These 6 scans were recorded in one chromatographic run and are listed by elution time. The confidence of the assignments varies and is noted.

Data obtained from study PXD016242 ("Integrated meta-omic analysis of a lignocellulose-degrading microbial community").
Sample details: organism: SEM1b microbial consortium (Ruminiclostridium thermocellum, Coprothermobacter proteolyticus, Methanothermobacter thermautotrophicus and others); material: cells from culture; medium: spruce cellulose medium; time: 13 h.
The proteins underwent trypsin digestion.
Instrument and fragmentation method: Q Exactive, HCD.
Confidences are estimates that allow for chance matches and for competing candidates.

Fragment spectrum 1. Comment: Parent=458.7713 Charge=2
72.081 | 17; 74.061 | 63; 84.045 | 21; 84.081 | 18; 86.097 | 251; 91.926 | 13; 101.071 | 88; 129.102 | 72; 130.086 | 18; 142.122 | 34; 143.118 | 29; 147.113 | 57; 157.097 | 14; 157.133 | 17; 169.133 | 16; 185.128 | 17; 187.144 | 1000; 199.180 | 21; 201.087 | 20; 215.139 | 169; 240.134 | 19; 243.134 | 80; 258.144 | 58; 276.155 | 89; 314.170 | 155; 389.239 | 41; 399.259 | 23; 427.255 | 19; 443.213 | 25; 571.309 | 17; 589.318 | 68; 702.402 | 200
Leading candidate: unknown

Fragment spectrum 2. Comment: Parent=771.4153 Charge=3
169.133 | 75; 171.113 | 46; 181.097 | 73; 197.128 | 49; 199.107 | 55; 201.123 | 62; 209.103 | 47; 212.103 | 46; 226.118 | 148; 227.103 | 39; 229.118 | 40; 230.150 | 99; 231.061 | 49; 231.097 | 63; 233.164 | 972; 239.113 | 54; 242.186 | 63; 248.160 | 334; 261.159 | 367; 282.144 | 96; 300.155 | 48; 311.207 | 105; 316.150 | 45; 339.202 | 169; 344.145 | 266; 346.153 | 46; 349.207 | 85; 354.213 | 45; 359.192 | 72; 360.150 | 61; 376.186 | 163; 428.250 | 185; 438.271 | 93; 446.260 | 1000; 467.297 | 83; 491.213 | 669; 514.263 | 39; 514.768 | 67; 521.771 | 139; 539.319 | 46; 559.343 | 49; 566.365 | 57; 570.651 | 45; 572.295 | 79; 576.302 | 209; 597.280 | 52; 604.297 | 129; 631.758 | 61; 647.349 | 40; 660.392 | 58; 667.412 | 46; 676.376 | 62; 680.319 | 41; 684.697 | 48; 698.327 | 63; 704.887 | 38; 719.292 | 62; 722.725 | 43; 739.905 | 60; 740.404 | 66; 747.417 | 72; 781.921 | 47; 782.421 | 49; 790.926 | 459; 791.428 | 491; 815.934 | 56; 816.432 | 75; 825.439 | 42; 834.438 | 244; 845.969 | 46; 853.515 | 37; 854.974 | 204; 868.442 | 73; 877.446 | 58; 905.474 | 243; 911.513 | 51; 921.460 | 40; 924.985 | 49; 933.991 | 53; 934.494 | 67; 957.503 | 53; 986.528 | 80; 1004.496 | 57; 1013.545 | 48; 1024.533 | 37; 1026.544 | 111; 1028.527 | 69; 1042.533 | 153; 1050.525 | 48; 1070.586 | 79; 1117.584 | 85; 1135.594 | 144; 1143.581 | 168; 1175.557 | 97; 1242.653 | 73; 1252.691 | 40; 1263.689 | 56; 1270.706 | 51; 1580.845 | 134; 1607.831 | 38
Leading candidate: FIDDIKPGAIVTHAC[Propionamide]TIPTTK
Certainty: 90%
Modified residues: propionamide on C15; Calculated monoisotopic mass: 2311.2246 Da; Share of listed intensity explained: 79%; Backbone bonds with an ion: 16 of 20; From protein: 5,10-methenyltetrahydromethanopterin hydrogenase (hmd, Q50758); Residues: 158-178
Matched peaks: 248.16 y2 | 349.21 y3 | 446.26 y4 | 559.34 y5 | 660.39 y6 | 834.44 y7 | 905.47 y8 | 1042.53 y9 | 521.77 y9++ | 1143.58 y10 | 572.30 y10++ | 1242.65 y11 | 1580.85 y15 | 790.93 y15++ | 854.97 y16++ | 911.51 y17++ | 1026.54 y19++ | 684.70 y19+++ | 261.16 b2 | 376.19 b3 | 491.21 b4 | 604.30 b5 | 957.50 b9 | 1070.59 b10 | 1270.71 b12 | 739.91 b14++ | 877.45 b16++ | 933.99 b17++ | 230.15 y2-H2O | 428.25 y4-H2O | 816.43 y7-H2O | 704.89 y13-H2O++ | 781.92 y15-H2O++ | 845.97 y16-H2O++ | 1252.69 b12-H2O | 924.99 b17-H2O++ | 233.16 a2 | 576.30 a5 | 171.11 PT-CO internal | 181.10 PT-H2O internal | 199.11 PT internal | 201.12 VT internal | 209.10 HA internal | 226.12 PGA internal | 229.12 ID internal | 231.06 DD internal | 239.11 TH internal | 242.19 IK internal | 282.14 PTT-H2O internal | 300.16 PTT internal | 339.20 PGAI internal | 344.15 IDD internal | 354.21 KPGA internal | 438.27 PGAIV internal | 539.32 PGAIVT internal | 740.40 b14++ 13C | 782.42 y15-H2O++ 13C | 791.43 y15++ 13C | 934.49 b17++ 13C

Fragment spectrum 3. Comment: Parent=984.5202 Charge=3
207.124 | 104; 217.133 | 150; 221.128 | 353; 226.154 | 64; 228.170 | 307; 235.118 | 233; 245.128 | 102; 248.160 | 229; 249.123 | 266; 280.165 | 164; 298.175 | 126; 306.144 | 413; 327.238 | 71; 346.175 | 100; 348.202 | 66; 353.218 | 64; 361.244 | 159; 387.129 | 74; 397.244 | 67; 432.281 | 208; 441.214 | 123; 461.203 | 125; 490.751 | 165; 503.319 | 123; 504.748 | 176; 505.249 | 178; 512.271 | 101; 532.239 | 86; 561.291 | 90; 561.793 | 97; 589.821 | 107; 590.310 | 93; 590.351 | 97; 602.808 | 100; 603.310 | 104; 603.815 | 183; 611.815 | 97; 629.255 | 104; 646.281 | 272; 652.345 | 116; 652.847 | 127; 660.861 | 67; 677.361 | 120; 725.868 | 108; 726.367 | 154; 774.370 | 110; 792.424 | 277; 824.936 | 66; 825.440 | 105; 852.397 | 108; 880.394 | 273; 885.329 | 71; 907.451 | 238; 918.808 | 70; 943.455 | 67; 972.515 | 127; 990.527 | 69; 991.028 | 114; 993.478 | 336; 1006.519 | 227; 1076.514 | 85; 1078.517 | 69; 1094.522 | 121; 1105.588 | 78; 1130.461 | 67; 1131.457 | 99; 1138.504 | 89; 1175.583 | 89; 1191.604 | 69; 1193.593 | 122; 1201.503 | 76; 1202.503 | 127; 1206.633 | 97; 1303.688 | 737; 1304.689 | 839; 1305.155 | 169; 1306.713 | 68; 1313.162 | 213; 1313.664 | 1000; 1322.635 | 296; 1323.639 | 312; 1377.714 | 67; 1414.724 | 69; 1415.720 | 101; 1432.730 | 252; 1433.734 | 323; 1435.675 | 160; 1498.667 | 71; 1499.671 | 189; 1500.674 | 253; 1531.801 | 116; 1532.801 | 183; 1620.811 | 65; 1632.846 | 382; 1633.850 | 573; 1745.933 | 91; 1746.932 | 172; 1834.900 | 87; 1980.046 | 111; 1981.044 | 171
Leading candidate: VVKPFTDANPHITVEPTVVDW[Oxidation]SAALTK
Certainty: 90%
Modified residues: oxidation on W21; Calculated monoisotopic mass: 2950.5440 Da; Share of listed intensity explained: 49%; Backbone bonds with an ion: 17 of 26; From protein: Extracellular solute-binding protein family 1 (Cthe_1020, A3DE73); Residues: 70-96
Matched peaks: 248.16 y2 | 361.24 y3 | 432.28 y4 | 503.32 y5 | 590.35 y6 | 792.42 y7 | 907.45 y8 | 1006.52 y9 | 1105.59 y10 | 1303.69 y12 | 652.35 y12++ | 1432.73 y13 | 1531.80 y14 | 1632.85 y15 | 1980.05 y18 | 990.53 y18++ | 1313.16 y24++ | 327.24 b3 | 972.52 b9 | 1206.63 b11 | 603.82 b11++ | 824.94 b15++ | 1745.93 b16 | 1414.72 y13-H2O | 280.17 PTV-H2O internal | 298.18 PTV internal | 346.18 PFT internal | 348.20 PHI internal | 397.24 PTVV internal | 461.20 PFTD internal | 512.27 PTVVD internal | 532.24 PFTDA internal | 646.28 PFTDAN internal | 677.36 PHITVE internal | 652.85 y12++ 13C | 825.44 b15++ 13C | 991.03 y18++ 13C | 1304.69 y12 13C | 1415.72 y13-H2O 13C | 1433.73 y13 13C | 1532.80 y14 13C | 1633.85 y15 13C | 1746.93 b16 13C | 1981.04 y18 13C

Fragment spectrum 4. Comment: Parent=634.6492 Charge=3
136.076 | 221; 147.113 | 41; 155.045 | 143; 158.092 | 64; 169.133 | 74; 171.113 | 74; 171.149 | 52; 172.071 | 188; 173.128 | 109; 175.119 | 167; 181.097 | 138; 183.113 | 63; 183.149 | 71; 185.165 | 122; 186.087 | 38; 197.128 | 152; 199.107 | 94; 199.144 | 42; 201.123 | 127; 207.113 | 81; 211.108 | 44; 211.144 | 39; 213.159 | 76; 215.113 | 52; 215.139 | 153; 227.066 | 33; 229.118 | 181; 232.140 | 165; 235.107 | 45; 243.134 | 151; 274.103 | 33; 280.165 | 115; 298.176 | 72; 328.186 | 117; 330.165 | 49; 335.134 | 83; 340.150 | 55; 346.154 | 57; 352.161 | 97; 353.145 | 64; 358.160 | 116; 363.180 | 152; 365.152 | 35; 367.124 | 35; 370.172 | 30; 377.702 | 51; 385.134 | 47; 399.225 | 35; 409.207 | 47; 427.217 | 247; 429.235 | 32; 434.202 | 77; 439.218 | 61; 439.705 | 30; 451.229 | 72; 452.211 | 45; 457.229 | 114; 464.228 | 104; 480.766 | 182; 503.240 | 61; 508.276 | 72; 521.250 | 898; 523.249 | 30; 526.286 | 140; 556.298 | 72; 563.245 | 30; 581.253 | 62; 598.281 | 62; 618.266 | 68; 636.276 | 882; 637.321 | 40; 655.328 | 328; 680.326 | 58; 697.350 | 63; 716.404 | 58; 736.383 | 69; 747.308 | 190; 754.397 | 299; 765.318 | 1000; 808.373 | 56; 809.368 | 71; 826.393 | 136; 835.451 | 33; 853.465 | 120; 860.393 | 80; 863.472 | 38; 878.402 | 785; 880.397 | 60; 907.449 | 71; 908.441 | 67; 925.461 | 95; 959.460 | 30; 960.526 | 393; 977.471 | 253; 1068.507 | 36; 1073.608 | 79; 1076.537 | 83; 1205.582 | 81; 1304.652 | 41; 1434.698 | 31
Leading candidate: GNPTVEAE[Methyl]IVLEDGTMGR
Certainty: 65%
Also possible: GNPTVEAE[Methyl]VILEDGTMGR (confidence 5%); anything else (confidence 30%)
Two adjacent residues could be the other way round.
Matched peaks, assuming the first: 175.12 y1 | 232.14 y2 | 363.18 y3 | 464.23 y4 | 521.25 y5 | 636.28 y6 | 765.32 y7 | 878.40 y8 | 439.71 y8++ | 977.47 y9 | 1304.65 y12 | 172.07 b2 | 370.17 b4 | 598.28 b6 | 925.46 b9 | 158.09 y1-NH3 | 215.11 y2-NH3 | 346.15 y3-NH3 | 503.24 y5-H2O | 618.27 y6-H2O | 747.31 y7-H2O | 860.39 y8-H2O | 959.46 y9-H2O | 155.05 b2-NH3 | 352.16 b4-H2O | 353.15 b4-NH3 | 451.23 b5-H2O | 452.21 b5-NH3 | 581.25 b6-NH3 | 907.45 b9-H2O | 908.44 b9-NH3 | 171.11 PT-CO internal | 173.13 TV-CO internal | 181.10 PT-H2O internal | 183.11 TV-H2O internal | 185.17 IV-CO internal | 199.11 PT internal | 201.12 TV internal | 211.11 VE-H2O internal | 213.16 IV internal | 215.14 LE-CO internal | 229.12 VE internal | 243.13 LE internal | 274.10 DGT internal | 280.17 PTV-H2O internal | 298.18 PTV internal | 328.19 AE[Methyl]I internal | 330.17 TVE internal | 340.15 LED-H2O internal | 358.16 LED internal | 427.22 PTVE internal | 457.23 EAE[Methyl]I internal

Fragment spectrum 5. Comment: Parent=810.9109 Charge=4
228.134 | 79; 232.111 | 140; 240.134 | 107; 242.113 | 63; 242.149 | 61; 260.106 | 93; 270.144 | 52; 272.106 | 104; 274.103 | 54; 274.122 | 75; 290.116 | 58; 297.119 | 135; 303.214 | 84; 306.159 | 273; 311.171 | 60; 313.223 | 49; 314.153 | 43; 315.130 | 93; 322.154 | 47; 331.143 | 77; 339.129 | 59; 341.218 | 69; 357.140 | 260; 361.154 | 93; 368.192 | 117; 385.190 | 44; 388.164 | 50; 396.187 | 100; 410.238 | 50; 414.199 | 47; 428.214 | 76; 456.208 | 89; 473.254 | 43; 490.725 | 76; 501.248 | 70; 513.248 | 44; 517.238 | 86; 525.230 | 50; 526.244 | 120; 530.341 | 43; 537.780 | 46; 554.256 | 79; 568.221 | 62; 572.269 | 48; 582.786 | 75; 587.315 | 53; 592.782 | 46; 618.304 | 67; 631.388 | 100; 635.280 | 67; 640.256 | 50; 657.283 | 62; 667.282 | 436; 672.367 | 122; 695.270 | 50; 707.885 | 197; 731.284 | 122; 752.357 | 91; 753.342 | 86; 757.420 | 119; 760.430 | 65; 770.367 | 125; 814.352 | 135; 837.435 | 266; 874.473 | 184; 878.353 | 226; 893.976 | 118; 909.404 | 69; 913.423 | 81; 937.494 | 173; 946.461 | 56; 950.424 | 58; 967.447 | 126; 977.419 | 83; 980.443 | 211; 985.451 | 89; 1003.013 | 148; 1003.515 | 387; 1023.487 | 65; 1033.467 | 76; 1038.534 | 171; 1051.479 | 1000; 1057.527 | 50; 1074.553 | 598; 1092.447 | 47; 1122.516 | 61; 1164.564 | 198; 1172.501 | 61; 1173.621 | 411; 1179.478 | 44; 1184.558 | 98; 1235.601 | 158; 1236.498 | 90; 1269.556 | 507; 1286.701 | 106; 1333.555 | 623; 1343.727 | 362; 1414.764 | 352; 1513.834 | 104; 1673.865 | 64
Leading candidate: GTVVEGHNDAAIAMSLC[Carbamidomethyl]VAGLVAENETNIRK selected as M+1
Certainty: 99%
Modified residues: carbamidomethylation on C17; Calculated monoisotopic mass: 3238.6074 Da; Share of listed intensity explained: 59%; Backbone bonds with an ion: 20 of 30; From protein: 3-phosphoshikimate 1-carboxyvinyltransferase (aroA, A3DGD9); Residues: 375-405
Matched peaks: 303.21 y2 | 530.34 y4 | 631.39 y5 | 760.43 y6 | 874.47 y7 | 1003.52 y8 | 1074.55 y9 | 537.78 y9++ | 1173.62 y10 | 587.32 y10++ | 1286.70 y11 | 1343.73 y12 | 672.37 y12++ | 1414.76 y13 | 707.89 y13++ | 1513.83 y14 | 757.42 y14++ | 1673.87 y15 | 837.44 y15++ | 893.98 y16++ | 937.49 y17++ | 1003.01 y18++ | 1038.53 y19++ | 909.40 b9 | 980.44 b10 | 490.73 b10++ | 1051.48 b11 | 526.24 b11++ | 1164.56 b12 | 582.79 b12++ | 1235.60 b13 | 618.30 b13++ | 1057.53 y9-NH3 | 240.13 b3-H2O | 1033.47 b11-H2O | 517.24 b11-H2O++ | 1023.49 a11 | 228.13 NI internal | 232.11 C[Carbamidomethyl]V-CO internal | 242.15 AGL internal | 260.11 C[Carbamidomethyl]V internal | 272.11 AMS-H2O internal | 274.12 LC[Carbamidomethyl] internal | 290.12 AMS internal | 297.12 AEN-H2O internal | 315.13 AEN internal | 331.14 C[Carbamidomethyl]VA internal | 341.22 VAGL internal | 361.15 SLC[Carbamidomethyl] internal | 388.16 C[Carbamidomethyl]VAG internal | 414.20 VAEN internal

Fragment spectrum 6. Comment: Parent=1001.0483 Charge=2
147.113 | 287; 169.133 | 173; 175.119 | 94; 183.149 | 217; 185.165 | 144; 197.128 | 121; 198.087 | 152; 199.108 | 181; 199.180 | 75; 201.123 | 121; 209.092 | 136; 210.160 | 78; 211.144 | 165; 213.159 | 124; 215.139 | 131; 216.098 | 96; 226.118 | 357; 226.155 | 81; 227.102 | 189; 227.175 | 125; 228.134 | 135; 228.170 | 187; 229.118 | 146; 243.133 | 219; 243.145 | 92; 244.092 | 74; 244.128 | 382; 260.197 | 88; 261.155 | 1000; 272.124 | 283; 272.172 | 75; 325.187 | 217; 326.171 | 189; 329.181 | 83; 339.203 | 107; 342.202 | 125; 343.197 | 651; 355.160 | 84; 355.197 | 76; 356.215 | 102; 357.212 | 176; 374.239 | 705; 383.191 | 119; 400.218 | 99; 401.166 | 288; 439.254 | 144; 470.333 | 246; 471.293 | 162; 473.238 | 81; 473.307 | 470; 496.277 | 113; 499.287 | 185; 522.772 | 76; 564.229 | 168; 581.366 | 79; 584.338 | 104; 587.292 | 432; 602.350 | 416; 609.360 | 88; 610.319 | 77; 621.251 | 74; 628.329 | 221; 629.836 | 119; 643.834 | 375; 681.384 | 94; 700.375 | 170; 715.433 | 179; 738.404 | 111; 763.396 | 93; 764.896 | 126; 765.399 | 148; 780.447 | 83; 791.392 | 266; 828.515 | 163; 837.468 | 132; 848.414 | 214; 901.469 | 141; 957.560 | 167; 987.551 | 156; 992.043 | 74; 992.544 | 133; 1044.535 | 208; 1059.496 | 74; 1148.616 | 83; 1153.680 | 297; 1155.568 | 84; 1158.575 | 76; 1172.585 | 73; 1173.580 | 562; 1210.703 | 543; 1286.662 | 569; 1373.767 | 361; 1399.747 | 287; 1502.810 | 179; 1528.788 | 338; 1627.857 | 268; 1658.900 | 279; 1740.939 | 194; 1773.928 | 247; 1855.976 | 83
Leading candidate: KVN[Deamidated]GVEYGPVELIEVLNK
Certainty: 99%
Modified residues: deamidation on N3; Calculated monoisotopic mass: 2000.0830 Da; Share of listed intensity explained: 80%; Backbone bonds with an ion: 16 of 17; From protein: Argininosuccinate synthase (argG, A3DBU1); Residues: 232-249
Matched peaks: 147.11 y1 | 261.16 y2 | 374.24 y3 | 473.31 y4 | 602.35 y5 | 715.43 y6 | 828.52 y7 | 957.56 y8 | 1153.68 y10 | 1210.70 y11 | 1373.77 y12 | 1502.81 y13 | 1658.90 y15 | 1773.93 y16 | 228.17 b2 | 343.20 b3 | 400.22 b4 | 499.29 b5 | 628.33 b6 | 791.39 b7 | 848.41 b8 | 473.24 b9++ | 1044.54 b10 | 522.77 b10++ | 1173.58 b11 | 587.29 b11++ | 1286.66 b12 | 643.83 b12++ | 1399.75 b13 | 700.38 b13++ | 1528.79 b14 | 764.90 b14++ | 1627.86 b15 | 1740.94 b16 | 243.15 y2-H2O | 244.13 y2-NH3 | 357.21 y3-NH3 | 584.34 y5-H2O | 1855.98 y17-NH3 | 210.16 b2-H2O | 211.14 b2-NH3 | 325.19 b3-H2O | 326.17 b3-NH3 | 383.19 b4-NH3 | 610.32 b6-H2O | 1155.57 b11-H2O | 471.29 a5 | 763.40 a7 | 992.04 precursor-H2O++ | 169.13 PV-CO internal | 185.17 VL-CO internal | 197.13 PV internal | 199.18 LI-CO internal | 201.12 VE-CO internal | 213.16 VL internal | 215.14 EL-CO internal | 227.18 LI internal | 228.13 LN internal | 229.12 VE internal | 243.13 EL internal | 272.12 VN[Deamidated]G internal | 342.20 VEL internal | 356.22 ELI internal | 401.17 N[Deamidated]GVE internal | 439.25 PVEL internal | 681.38 PVELIE internal | 765.40 b14++ 13C | 992.54 precursor-H2O++ 13C